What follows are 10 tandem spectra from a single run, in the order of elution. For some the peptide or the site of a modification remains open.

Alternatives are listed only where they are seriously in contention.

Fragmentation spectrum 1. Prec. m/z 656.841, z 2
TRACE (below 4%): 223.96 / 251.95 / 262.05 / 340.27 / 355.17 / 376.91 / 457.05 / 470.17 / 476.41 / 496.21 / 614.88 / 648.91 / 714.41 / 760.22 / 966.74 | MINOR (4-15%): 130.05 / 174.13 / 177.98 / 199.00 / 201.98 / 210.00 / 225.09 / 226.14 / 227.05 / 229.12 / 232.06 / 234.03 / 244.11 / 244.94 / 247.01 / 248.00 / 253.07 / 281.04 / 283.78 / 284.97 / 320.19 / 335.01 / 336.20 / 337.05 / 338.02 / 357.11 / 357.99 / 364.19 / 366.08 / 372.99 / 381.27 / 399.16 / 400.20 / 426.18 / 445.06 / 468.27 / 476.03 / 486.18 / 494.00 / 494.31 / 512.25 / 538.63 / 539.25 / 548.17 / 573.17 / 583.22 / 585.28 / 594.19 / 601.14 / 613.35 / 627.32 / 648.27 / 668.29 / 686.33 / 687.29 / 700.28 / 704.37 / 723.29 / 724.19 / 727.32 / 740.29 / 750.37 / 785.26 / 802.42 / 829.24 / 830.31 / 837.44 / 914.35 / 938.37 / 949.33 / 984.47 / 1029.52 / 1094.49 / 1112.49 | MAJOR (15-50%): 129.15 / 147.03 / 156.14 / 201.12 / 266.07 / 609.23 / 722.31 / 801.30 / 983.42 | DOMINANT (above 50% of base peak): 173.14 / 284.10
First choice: SLEDKLDLDHK
Probability: 99%
Also possible: none
Matched peaks: 147.03 is y1+ +K | 284.10 is y2+ +H | 399.16 is y3+ +D | 512.25 is y4+ +L | 627.32 is y5+ +D | 740.29 is y6+ +L | 983.42 is y8+ +DK | 1112.49 is y9+ +E | 613.35 is y10++ +L | 201.12 is b2+ +SL | 445.06 is b4+ +ED | 573.17 is b5+ +K | 686.33 is b6+ +L | 801.30 is b7+ +D | 1029.52 is b9+ +LD | 129.15 is y1-H2O+ | 266.07 is y2-H2O+ | 494.31 is y4-H2O+ | 609.23 is y5-H2O+ | 722.31 is y6-H2O+ | 1094.49 is y9-H2O+ | 668.29 is b6-H2O+ | 173.14 is a2+ | 400.20 is y3+ 13C | 687.29 is b6+ 13C | 802.42 is b7+ 13C | 984.47 is y8+ 13C

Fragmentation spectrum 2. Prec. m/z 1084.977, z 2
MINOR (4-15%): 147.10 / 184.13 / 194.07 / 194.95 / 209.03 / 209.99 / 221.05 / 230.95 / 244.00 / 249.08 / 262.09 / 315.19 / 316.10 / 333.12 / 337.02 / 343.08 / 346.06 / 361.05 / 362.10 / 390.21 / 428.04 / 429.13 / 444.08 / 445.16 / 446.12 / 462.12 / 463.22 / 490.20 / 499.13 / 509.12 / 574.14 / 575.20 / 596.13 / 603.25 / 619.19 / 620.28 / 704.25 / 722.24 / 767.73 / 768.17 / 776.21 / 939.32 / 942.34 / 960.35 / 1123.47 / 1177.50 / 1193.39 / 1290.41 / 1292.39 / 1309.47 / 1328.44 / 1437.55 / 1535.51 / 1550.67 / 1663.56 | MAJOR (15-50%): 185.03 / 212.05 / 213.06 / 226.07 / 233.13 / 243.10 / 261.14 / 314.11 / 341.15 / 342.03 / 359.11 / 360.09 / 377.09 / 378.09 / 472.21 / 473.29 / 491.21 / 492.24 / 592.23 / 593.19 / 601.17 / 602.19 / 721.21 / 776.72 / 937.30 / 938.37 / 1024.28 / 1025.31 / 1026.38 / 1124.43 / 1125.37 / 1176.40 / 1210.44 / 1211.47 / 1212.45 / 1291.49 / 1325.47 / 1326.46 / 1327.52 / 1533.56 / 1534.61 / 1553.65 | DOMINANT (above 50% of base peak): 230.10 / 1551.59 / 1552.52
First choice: QTFLEPQN(deam)SVSSEETDDNK
Probability: 80%
Also possible: QTFLEPQNSVSSEETDDN(deam)K (confidence 5%)
Matched peaks for the leading candidate: 147.10 is y1+ +K | 261.14 is y2+ +N | 491.21 is y4+ +DD | 592.23 is y5+ +T | 721.21 is y6+ +E | 937.30 is y8+ +SE | 1024.28 is y9+ +S | 1123.47 is y10+ +V | 1210.44 is y11+ +S | 1325.47 is y12+ +N(deam) | 1550.67 is y14+ +PQ | 230.10 is b2+ +QT | 377.09 is b3+ +F | 490.20 is b4+ +L | 619.19 is b5+ +E | 243.10 is y2-H2O+ | 575.20 is y5-NH3+ | 704.25 is y6-NH3+ | 1193.39 is y11-NH3+ | 1533.56 is y14-NH3+ | 212.05 is b2-H2O+ | 359.11 is b3-H2O+ | 472.21 is b4-H2O+ | 473.29 is b4-NH3+ | 601.17 is b5-H2O+ | 602.19 is b5-NH3+ | 942.34 is b8-NH3+ | 722.24 is y6+ 13C

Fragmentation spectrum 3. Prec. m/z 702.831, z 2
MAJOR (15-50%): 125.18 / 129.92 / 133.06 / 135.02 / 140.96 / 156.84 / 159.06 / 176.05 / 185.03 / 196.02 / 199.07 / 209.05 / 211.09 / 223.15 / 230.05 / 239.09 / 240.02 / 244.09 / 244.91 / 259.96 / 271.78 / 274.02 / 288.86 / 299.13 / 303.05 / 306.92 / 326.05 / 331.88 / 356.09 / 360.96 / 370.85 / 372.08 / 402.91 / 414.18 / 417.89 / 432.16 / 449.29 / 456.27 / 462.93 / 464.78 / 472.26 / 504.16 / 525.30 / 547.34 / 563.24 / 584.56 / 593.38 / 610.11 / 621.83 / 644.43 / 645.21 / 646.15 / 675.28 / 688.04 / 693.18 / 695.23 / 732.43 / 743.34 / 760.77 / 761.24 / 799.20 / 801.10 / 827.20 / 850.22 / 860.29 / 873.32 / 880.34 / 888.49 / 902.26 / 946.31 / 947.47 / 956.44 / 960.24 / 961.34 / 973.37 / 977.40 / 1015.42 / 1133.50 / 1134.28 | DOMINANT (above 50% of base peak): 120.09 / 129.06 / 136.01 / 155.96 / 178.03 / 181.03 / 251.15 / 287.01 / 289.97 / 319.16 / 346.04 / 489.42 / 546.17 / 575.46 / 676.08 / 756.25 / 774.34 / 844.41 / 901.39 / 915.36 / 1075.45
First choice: (carb)-DIC(cam)EAQVNSLGR
Probability: 40%
Also possible: none
Matched peaks: 546.17 is y5+ | 645.21 is y6+ +V | 844.41 is y8+ +AQ | 1133.50 is y10+ +C(cam)E | 159.06 is b1+ +(carb)-D | 244.09 is a2+ | 432.16 is b3+ or y4+ | 973.37 is y9+ or b8+

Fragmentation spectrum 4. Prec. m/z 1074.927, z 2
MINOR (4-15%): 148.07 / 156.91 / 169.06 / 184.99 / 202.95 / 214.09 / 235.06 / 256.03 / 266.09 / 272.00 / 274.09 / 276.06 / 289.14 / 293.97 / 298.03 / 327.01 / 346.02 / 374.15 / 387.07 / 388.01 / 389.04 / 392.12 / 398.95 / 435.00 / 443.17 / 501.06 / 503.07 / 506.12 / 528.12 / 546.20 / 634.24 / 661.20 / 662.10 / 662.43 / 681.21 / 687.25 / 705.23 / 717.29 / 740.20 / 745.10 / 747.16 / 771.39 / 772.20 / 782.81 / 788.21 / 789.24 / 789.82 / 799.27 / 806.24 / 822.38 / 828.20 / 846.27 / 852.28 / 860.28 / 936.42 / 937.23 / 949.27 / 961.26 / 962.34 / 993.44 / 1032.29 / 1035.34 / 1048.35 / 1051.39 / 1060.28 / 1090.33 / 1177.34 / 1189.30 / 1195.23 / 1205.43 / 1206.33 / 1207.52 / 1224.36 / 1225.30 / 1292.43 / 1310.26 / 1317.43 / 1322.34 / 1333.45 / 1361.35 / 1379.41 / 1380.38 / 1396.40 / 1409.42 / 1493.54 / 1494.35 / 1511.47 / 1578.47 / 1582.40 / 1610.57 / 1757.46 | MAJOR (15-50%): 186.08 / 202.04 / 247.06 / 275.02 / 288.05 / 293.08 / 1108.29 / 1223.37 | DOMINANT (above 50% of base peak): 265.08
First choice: EYVDGDFQC(cam)HTFDSSNVE
Probability: 90%
Also possible: none
Matched peaks: 148.07 is y1+ +E | 247.06 is y2+ +V | 1035.34 is y9+ | 293.08 is b2+ +EY | 392.12 is b3+ +V | 1177.34 is y10-H2O+ | 275.02 is b2-H2O+ | 374.15 is b3-H2O+ | 546.20 is b5-H2O+ | 661.20 is b6-H2O+ | 936.42 is b8-H2O+ | 265.08 is a2+ | 1223.37 is a10+

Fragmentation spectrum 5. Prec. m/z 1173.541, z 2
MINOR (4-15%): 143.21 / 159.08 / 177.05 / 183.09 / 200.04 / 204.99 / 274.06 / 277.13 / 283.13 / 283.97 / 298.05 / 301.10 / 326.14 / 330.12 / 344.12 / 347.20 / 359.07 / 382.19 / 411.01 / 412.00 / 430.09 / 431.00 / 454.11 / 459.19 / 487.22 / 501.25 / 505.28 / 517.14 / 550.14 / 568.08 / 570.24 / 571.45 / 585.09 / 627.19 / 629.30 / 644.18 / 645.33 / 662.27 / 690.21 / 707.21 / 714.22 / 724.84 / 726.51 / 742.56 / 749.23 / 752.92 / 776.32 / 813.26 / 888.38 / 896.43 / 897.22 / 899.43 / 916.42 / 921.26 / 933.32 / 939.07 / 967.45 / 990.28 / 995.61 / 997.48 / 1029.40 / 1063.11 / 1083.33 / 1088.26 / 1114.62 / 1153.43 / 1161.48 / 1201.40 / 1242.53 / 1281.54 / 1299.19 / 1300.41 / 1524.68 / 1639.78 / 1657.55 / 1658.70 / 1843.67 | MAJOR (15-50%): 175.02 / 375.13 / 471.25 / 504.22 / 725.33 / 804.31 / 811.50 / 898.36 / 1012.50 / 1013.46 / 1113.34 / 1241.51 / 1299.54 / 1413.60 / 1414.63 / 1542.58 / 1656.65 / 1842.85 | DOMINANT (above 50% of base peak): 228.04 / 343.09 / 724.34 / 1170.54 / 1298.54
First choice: (cam)-IGFEWNEDGAGTNSSPGVQPAR
Probability: 70%
Also possible: none
Matched peaks: 175.02 is y1+ +R | 343.09 is y3+ +PA | 471.25 is y4+ +Q | 570.24 is y5+ +V | 627.19 is y6+ +G | 724.34 is y7+ +P | 811.50 is y8+ +S | 898.36 is y9+ +S | 1012.50 is y10+ +N | 1170.54 is y12+ +GT | 1241.51 is y13+ +A | 1298.54 is y14+ +G | 1413.60 is y15+ +D | 1542.58 is y16+ +E | 1656.65 is y17+ +N | 1842.85 is y18+ +W | 228.04 is b2+ +(cam)-IG | 375.13 is b3+ +F | 504.22 is b4+ +E | 690.21 is b5+ +W | 804.31 is b6+ +N | 933.32 is b7+ +E | 326.14 is y3-NH3+ | 454.11 is y4-NH3+ | 1153.43 is y12-NH3+ | 1281.54 is y14-NH3+ | 1524.68 is y16-H2O+ | 1639.78 is y17-NH3+ | 916.42 is b7-NH3+ | 200.04 is a2+ | 347.20 is a3+ | 662.27 is a5+ | 776.32 is a6+ | 707.21 is y15++ or y7-NH3+ | 159.08 is imm. W | 505.28 is b4+ 13C | 899.43 is y9+ 13C | 1013.46 is y10+ 13C | 1242.53 is y13+ 13C | 1414.63 is y15+ 13C | 1657.55 is y17+ 13C | 1843.67 is y18+ 13C

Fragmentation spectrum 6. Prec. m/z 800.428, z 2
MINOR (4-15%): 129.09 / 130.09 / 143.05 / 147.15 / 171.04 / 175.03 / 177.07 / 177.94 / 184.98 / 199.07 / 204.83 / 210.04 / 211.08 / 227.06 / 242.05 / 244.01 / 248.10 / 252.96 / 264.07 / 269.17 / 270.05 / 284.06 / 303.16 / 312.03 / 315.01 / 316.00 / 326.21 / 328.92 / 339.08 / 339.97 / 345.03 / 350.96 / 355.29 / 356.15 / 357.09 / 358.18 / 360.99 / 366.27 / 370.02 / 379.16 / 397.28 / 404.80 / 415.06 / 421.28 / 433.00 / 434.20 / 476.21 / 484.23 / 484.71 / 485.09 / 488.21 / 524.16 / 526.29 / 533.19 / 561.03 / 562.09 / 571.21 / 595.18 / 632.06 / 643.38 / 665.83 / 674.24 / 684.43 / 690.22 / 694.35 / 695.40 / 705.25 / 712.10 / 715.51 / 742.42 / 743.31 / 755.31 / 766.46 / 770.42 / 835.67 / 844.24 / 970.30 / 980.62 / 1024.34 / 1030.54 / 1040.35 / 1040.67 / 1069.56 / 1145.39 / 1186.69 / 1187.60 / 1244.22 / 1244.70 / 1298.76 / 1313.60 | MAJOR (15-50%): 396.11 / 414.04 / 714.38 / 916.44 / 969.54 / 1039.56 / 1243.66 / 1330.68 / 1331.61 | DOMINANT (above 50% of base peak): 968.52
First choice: (cam)-DPSGFAPEVQKIVR
Probability: 60%
Also possible: D(cam)PSGFAPEVQKIVR (confidence 15%)
Matched peaks for the leading candidate: 175.03 is y1+ +R | 643.38 is y5+ | 742.42 is y6+ +V | 968.52 is y8+ +PE | 484.71 is y8++ | 1039.56 is y9+ +A | 1186.69 is y10+ +F | 1243.66 is y11+ +G | 1330.68 is y12+ +S | 665.83 is y12++ | 714.38 is y13++ +P | 270.05 is b2+ +(cam)-DP | 357.09 is b3+ +S | 414.04 is b4+ +G | 632.06 is b6+ +FA | 339.08 is b3-H2O+ | 396.11 is b4-H2O+ | 242.05 is a2+ | 533.19 is a5+ | 397.28 is b4-H2O+ 13C | 743.31 is y6+ 13C | 969.54 is y8+ 13C | 1187.60 is y10+ 13C | 1331.61 is y12+ 13C

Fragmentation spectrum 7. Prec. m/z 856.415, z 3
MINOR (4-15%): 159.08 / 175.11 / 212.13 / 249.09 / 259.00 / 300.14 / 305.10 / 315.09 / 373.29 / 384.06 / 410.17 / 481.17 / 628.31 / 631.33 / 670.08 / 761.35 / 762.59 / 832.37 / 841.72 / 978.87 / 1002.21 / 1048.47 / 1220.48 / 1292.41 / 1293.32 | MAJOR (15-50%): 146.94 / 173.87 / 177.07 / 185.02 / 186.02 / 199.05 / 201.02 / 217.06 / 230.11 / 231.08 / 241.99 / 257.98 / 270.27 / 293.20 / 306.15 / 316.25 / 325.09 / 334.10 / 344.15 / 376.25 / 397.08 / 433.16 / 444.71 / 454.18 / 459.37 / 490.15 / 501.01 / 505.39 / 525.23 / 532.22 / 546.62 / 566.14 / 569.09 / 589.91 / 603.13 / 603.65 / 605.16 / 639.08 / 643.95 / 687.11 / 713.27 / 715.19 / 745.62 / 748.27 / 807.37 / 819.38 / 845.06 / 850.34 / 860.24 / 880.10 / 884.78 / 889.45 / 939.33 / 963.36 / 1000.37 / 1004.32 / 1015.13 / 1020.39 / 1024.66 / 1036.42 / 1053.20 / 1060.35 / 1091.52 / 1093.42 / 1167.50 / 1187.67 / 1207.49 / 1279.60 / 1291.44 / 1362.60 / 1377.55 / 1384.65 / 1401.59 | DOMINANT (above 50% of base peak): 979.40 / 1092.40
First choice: no confident match

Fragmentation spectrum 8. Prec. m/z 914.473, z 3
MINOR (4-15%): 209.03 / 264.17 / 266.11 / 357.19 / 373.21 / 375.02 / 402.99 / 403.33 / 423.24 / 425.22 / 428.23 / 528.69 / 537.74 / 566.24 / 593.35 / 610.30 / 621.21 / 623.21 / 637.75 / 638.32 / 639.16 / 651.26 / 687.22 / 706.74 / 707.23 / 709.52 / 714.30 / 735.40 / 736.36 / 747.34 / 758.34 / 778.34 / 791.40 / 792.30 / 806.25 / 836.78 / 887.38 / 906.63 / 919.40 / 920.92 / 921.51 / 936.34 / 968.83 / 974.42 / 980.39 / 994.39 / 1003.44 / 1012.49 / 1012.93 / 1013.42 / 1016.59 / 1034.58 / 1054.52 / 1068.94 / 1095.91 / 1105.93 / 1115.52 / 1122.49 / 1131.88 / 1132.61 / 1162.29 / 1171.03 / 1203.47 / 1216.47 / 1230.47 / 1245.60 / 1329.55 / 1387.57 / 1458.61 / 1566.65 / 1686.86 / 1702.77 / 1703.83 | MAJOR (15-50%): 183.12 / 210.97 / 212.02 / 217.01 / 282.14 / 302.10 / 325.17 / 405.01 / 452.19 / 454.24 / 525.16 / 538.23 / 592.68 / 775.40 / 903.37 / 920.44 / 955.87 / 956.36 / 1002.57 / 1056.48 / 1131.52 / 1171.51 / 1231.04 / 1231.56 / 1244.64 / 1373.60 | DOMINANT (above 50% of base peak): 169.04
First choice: APLPNLEALHQVEIELSEHALTTDT
Probability: 99%
Also possible: none
Matched peaks: 621.21 is y6+ | 758.34 is y7+ +H | 887.38 is y8+ +E | 974.42 is y9+ +S | 1216.47 is y11+ +EL | 1329.55 is y12+ +I | 1458.61 is y13+ +E | 968.83 is y17++ | 1068.94 is y19++ +EA | 1231.04 is y22++ +PNL | 169.04 is b2+ +AP | 282.14 is b3+ +L | 735.40 is b7+ | 806.25 is b8+ +A | 919.40 is b9+ +L | 1056.48 is b10+ +H | 528.69 is b10++ | 592.68 is b11++ +Q | 1203.47 is b22++ | 217.01 is y2-H2O+ | 956.36 is y9-H2O+ | 264.17 is b3-H2O+

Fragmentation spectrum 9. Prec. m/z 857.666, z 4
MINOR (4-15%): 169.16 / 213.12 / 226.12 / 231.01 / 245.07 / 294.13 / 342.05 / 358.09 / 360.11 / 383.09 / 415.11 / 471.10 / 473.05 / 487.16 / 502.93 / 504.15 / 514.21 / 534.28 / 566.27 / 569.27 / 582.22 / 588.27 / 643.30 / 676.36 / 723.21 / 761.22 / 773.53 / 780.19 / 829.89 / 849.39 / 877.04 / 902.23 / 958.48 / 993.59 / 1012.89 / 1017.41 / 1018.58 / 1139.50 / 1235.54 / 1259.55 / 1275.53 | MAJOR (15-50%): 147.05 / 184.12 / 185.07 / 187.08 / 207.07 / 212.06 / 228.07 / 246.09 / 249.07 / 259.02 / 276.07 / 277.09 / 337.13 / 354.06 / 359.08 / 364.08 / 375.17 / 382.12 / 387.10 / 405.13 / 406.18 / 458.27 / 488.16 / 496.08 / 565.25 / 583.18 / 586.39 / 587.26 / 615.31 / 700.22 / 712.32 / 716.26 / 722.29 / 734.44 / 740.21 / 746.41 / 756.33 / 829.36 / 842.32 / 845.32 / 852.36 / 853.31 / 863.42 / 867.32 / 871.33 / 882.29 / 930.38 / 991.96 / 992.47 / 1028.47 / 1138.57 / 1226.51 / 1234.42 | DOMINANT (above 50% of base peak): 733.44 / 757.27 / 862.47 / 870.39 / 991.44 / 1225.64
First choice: no peptide assigned

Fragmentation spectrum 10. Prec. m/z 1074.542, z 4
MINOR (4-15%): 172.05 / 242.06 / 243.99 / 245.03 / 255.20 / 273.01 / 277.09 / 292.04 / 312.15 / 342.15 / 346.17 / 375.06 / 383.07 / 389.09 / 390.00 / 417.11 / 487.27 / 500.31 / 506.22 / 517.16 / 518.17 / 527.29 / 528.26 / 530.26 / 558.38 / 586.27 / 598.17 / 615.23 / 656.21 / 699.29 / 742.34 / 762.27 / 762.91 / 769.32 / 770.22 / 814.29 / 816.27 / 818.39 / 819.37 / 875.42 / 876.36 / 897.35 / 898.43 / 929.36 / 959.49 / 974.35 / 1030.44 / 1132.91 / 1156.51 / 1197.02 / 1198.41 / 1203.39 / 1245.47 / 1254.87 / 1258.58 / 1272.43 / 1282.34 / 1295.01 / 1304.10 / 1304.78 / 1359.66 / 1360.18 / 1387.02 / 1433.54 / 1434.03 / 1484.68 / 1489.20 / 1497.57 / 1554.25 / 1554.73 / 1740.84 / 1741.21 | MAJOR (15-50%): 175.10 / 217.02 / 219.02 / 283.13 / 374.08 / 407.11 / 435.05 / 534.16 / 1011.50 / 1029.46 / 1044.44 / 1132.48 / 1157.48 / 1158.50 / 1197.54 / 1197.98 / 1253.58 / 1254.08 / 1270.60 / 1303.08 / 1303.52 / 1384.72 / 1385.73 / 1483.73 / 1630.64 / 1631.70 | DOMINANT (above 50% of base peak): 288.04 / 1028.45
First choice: TDAFVPGQPFELQFLVLENEYQVFVNNKPIC(cam)QFAHR
Probability: 99%
Also possible: none
Matched peaks: 175.10 is y1+ +R | 312.15 is y2+ +H | 383.07 is y3+ +A | 530.26 is y4+ +F | 818.39 is y6+ +C(cam)Q | 1028.45 is y8+ +PI | 1156.51 is y9+ +K | 1270.60 is y10+ +N | 1384.72 is y11+ +N | 1483.73 is y12+ +V | 742.34 is y12++ | 1630.64 is y13+ +F | 1132.48 is y18++ | 1197.02 is y19++ +E | 1254.08 is y20++ +L | 1303.08 is y21++ +V | 1360.18 is y22++ +L | 1433.54 is y23++ +F | 1554.25 is y25++ +LQ | 1740.84 is y28++ +PFE | 1203.39 is y29+++ +Q | 217.02 is b2+ +TD | 288.04 is b3+ +A | 435.05 is b4+ +F | 534.16 is b5+ +V | 816.27 is b8+ +PGQ | 417.11 is b4-H2O+ | 407.11 is a4+ | 506.22 is a5+ | 1011.50 is y8-NH3+ or y16++ | 819.37 is y6+ 13C | 1029.46 is y8+ 13C | 1385.73 is y11+ 13C | 1484.68 is y12+ 13C | 1631.70 is y13+ 13C

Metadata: The digestion used trypsin. Dissociation method: HCD. Low-resolution MS/MS; allow 0.5 m/z on fragment masses.